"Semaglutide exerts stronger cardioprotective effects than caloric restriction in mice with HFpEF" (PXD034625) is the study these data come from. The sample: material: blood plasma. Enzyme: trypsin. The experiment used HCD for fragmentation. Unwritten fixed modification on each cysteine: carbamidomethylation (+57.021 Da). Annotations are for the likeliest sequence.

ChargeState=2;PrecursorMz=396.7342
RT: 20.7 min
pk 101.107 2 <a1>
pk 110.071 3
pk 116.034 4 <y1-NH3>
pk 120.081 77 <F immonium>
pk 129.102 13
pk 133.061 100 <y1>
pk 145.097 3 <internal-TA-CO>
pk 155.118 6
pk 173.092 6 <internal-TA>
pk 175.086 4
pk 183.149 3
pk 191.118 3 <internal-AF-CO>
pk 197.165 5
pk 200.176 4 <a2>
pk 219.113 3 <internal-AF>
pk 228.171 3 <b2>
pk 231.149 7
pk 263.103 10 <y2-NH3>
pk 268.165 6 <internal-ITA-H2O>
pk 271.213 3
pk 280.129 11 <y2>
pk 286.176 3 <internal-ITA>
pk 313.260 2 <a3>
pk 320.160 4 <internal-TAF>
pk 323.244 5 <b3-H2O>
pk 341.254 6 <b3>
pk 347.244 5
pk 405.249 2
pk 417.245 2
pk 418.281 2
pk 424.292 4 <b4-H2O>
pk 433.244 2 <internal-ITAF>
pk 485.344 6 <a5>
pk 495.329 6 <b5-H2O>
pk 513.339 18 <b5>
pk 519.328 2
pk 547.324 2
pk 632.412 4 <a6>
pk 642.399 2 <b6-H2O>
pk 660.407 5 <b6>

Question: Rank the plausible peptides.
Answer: KVITAFN
Certainty: 0.90

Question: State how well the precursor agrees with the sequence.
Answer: Theoretical m/z = 396.7343, thus error = -0.4 ppm.